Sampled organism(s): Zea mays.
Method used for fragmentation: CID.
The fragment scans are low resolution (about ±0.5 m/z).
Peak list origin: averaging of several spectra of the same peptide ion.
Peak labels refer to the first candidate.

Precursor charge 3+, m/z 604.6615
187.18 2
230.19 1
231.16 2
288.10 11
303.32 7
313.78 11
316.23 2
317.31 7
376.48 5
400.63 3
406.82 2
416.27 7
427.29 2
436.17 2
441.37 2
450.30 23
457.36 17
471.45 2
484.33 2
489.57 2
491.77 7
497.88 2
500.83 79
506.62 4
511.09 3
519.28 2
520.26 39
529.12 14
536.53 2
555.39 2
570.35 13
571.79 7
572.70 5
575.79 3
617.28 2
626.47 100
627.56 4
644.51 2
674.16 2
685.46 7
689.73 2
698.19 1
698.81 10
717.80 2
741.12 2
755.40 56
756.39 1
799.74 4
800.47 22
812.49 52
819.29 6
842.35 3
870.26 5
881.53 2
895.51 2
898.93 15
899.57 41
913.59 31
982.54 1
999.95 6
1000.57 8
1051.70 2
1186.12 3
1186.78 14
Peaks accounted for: 303.32 (y(2)), 313.78 (y(5)^2), 317.31 (b(1)), 416.27 (y(3)), 450.30 (b(7)^2), 457.36 (y(8)^2), 500.83 (b(8)^2), 520.26 (b(9)-H2O^2), 529.12 (b(9)^2), 555.39 (y(10)-H2O^2), 570.35 (b(4)), 626.47 (y(5)), 627.56 (y(5)+i), 685.46 (b(5)), 698.81 (b(12)^2), 755.40 (y(6) or b(13)^2), 800.47 (b(6)), 812.49 (y(7)), 881.53 (b(7)-H2O), 899.57 (b(7)), 913.59 (y(8)), 1000.57 (b(8)), 1186.78 (b(10))
Top hit: [TMT6plex]-SPGVDDVTGEPLIQR
Certainty: secure, 99%
Mods: a TMT 6/10/11-plex tag on the N-terminus
Cleavages seen: 10 of 14
Residues the ladder does not order: P2-V4, P11-L12, Q14-R15